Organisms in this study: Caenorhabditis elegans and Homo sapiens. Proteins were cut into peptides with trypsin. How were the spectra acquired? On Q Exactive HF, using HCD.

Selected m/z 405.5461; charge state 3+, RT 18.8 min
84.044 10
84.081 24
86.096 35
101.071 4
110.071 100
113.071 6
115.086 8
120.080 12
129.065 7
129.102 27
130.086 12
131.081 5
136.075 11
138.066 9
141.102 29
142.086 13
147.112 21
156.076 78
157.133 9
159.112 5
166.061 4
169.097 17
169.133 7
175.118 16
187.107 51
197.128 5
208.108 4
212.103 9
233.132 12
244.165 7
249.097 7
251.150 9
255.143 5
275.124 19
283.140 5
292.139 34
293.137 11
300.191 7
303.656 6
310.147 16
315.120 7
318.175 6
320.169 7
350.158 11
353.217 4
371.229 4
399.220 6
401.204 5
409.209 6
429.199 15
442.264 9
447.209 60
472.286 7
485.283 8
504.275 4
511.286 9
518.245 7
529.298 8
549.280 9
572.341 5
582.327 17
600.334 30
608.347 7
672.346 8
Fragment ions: 156.076 y1 | 293.137 y2 | 350.158 y3 | 447.209 y4 | 518.245 y5 | 371.229 b3 | 442.264 b4 | 529.298 b5 | 600.334 b6 | 138.066 y1-H2O | 275.124 y2-H2O | 429.199 y4-H2O | 353.217 b3-H2O | 511.286 b5-H2O | 582.327 b6-H2O | 157.133 a2 | 572.341 a6 | 141.102 internal AP-CO | 169.097 internal AP | 292.139 internal PGH | 300.191 internal LK[+58.0055] | 86.096 immonium L/I | 110.071 immonium H
Peptide call: ALK[+58.0055]ASAPAPGHH
Match confidence: more likely than not, 70%
Alternatives: none